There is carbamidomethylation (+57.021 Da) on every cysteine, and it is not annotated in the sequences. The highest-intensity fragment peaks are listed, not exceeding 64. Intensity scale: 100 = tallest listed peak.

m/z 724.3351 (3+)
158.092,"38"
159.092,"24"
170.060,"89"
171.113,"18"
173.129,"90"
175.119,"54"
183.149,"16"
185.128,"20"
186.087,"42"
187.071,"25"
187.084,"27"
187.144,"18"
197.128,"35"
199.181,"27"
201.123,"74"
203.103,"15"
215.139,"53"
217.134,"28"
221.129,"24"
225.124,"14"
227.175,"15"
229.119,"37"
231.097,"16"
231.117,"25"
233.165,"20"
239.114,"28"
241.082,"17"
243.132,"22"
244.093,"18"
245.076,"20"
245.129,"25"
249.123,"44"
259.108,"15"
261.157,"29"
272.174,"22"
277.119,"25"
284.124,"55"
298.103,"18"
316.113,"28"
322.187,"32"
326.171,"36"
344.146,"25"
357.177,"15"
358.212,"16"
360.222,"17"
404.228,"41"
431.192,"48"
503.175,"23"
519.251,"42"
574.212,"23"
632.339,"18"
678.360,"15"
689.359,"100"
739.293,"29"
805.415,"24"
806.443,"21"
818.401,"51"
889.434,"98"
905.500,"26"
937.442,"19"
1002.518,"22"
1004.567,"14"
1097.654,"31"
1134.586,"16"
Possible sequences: {"EFEDAFPADFIAEGIDQTR": "99%"}
PTMs: none | Chemical formula: C97H139N23O34 | Precursor mass error: -0.9 ppm | Intensity explained: 39% | Bonds covered: 10 of 18 | Organism: Homo sapiens | Measured neutral mass: 2169.983 Da | Order not shown by the fragments: E1-F2, E3-F6, P7-F10, Q17-T18
Fragment annotation:
158.092,"38" = y1-NH3
159.092,"24" = ?
170.060,"89" = ?
171.113,"18" = ?
173.129,"90" = ?
175.119,"54" = y1
183.149,"16" = ?
185.128,"20" = ?
186.087,"42" = ?
187.071,"25" = ?
187.084,"27" = ?
187.144,"18" = ?
197.128,"35" = ?
199.181,"27" = ?
201.123,"74" = ?
203.103,"15" = ?
215.139,"53" = ?
217.134,"28" = ?
221.129,"24" = ?
225.124,"14" = ?
227.175,"15" = ?
229.119,"37" = ?
231.097,"16" = ?
231.117,"25" = ?
233.165,"20" = ?
239.114,"28" = ?
241.082,"17" = ?
243.132,"22" = ?
244.093,"18" = ?
245.076,"20" = ?
245.129,"25" = ?
249.123,"44" = a2
259.108,"15" = b2-H2O
261.157,"29" = ?
272.174,"22" = ?
277.119,"25" = b2
284.124,"55" = internal-PAD
298.103,"18" = internal-EDA-H2O
316.113,"28" = internal-EDA
322.187,"32" = ?
326.171,"36" = ?
344.146,"25" = ?
357.177,"15" = internal-IDQ
358.212,"16" = ?
360.222,"17" = ?
404.228,"41" = y3
431.192,"48" = internal-DAFP
503.175,"23" = b4-H2O
519.251,"42" = y4
574.212,"23" = b5-H2O
632.339,"18" = y5
678.360,"15" = ?
689.359,"100" = y6
739.293,"29" = b6
805.415,"24" = ?
806.443,"21" = ?
818.401,"51" = y7
889.434,"98" = y8
905.500,"26" = ?
937.442,"19" = ?
1002.518,"22" = y9
1004.567,"14" = ?
1097.654,"31" = ?
1134.586,"16" = ?

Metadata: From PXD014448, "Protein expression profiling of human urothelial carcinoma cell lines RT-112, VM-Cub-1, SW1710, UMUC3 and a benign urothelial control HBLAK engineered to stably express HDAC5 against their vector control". The specimen is from Homo sapiens. Recorded for this sample: strain: UM-UC-3; material: cultured cells; genotype: empty vector control; health: urothelial carcinoma; medium: DMEM GlutaMAX with 10% fetal calf serum. Digestion: trypsin. How were the spectra acquired? On Q Exactive, using HCD.